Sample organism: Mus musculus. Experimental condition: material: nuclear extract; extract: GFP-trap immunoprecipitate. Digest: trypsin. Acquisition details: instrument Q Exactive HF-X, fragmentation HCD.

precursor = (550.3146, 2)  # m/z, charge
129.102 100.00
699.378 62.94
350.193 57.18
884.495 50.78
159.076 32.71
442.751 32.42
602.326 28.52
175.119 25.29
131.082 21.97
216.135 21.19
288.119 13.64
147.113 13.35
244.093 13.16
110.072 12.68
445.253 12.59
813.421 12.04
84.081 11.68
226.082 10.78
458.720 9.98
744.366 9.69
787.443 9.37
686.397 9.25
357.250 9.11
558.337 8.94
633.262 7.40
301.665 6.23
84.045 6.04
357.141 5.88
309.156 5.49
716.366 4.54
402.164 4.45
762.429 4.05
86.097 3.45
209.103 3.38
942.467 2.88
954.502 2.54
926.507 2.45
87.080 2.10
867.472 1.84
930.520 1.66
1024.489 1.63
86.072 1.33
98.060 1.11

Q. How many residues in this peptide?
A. Length: 10 residues.

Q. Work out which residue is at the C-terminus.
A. It is arginine (R).

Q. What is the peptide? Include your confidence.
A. SKPTQIGVNR, probability 99%

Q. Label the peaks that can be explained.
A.
m/z 84.045: imm(Q-NH3)
m/z 84.081: imm(K-NH3)
m/z 86.097: imm(L/I)
m/z 175.119: y(1)
m/z 216.135: b(2)
m/z 442.751: y(8)^2
m/z 445.253: y(4)
m/z 558.337: y(5)
m/z 686.397: y(6)
m/z 787.443: y(7)
m/z 867.472: y(8)-NH3
m/z 884.495: y(8)

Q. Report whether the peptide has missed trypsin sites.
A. Zero missed sites.